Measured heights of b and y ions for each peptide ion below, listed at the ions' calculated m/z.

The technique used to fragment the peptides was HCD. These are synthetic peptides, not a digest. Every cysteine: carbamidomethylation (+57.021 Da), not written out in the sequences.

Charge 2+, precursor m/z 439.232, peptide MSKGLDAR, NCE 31
175.119,67% (y_1)
219.080,7% (b_2)
246.156,92% (y_2)
259.144,5% (b_5 2+)
330.195,33% (y_6 2+)
361.183,8% (y_3)
373.711,38% (y_7 2+)
474.267,10% (y_4)
517.280,5% (b_5)
531.289,100% (y_5)
632.307,10% (b_6)
659.383,32% (y_6)
746.416,56% (y_7)

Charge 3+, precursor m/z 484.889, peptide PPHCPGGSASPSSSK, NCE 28
147.113,4% (y_1)
246.605,6% (b_4 2+)
253.134,42% (y_5 2+)
296.650,23% (y_6 2+)
323.642,39% (b_6 2+)
332.169,6% (y_7 2+)
332.172,6% (b_3)
352.153,16% (b_7 2+)
395.669,25% (b_8 2+)
431.187,19% (b_9 2+)
474.703,21% (b_10 2+)
481.233,34% (y_11 2+)
492.202,33% (b_4)
505.262,100% (y_5)
561.248,7% (y_12 2+)
592.294,70% (y_6)
646.277,9% (b_6)
663.331,23% (y_7)
678.304,7% (y_14 2+)
703.298,19% (b_7)
750.363,14% (y_8)
790.330,24% (b_8)
807.384,23% (y_9)
861.367,22% (b_9)
864.406,13% (y_10)
948.399,8% (b_10)
961.458,6% (y_11)

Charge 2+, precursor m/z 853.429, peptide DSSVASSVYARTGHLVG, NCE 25
389.167,13% (b_4)
460.204,19% (b_5)
547.236,10% (b_6)
659.349,11% (y_13 2+)
709.837,59% (b_14 2+)
739.421,15% (y_7)
766.379,100% (b_15 2+)
795.915,10% (y_16 2+)
810.458,23% (y_8)
815.913,47% (b_16 2+)
973.521,64% (y_9)
1072.590,33% (y_10)
1159.622,28% (y_11)
1246.654,43% (y_12)
1317.691,40% (y_13)

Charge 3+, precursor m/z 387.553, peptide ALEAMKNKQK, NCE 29
147.113,70% (y_1)
185.128,19% (b_2)
275.171,15% (y_2)
424.245,29% (y_7 2+)
488.766,100% (y_8 2+)
545.308,24% (y_9 2+)
645.404,22% (y_5)

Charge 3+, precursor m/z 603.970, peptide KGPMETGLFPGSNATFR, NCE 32
175.119,19% (y_1)
322.187,4% (y_2)
407.710,2% (b_8 2+)
423.235,9% (y_3)
425.214,100% (y_8 2+)
494.272,17% (y_4)
498.749,8% (y_9 2+)
543.260,4% (b_5)
608.315,13% (y_5)
644.307,4% (b_6)
695.347,25% (y_6)
701.329,21% (b_7)
752.369,59% (y_7)
814.413,71% (b_8)
849.421,84% (y_8)
961.481,38% (b_9)

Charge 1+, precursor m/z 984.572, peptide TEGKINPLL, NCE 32
231.098,20% (b_2)
245.186,7% (y_2)
288.119,11% (b_3)
342.239,30% (y_3)
416.214,39% (b_4)
456.282,23% (y_4)
529.298,86% (b_5)
643.341,100% (b_6)
697.461,5% (y_6)
740.394,15% (b_7)
754.482,20% (y_7)
853.478,29% (b_8)

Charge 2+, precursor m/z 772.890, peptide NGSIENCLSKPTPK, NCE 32
147.113,8% (y_1)
172.072,32% (b_2)
244.166,83% (y_2)
259.104,52% (b_3)
345.213,11% (y_3)
372.188,8% (b_4)
442.266,48% (y_4)
501.230,9% (b_5)
522.779,14% (y_9 2+)
570.361,21% (y_5)
587.300,19% (y_10 2+)
615.273,6% (b_6)
643.842,16% (y_11 2+)
657.393,42% (y_6)
687.358,24% (y_12 2+)
715.869,23% (y_13 2+)
770.477,28% (y_7)
775.304,9% (b_7)
888.388,4% (b_8)
930.508,35% (y_8)
975.420,3% (b_9)
1044.551,75% (y_9)
1103.515,3% (b_10)
1173.593,100% (y_10)
1200.568,3% (b_11)
1286.677,25% (y_11)
1301.615,9% (b_12)
1373.709,6% (y_12)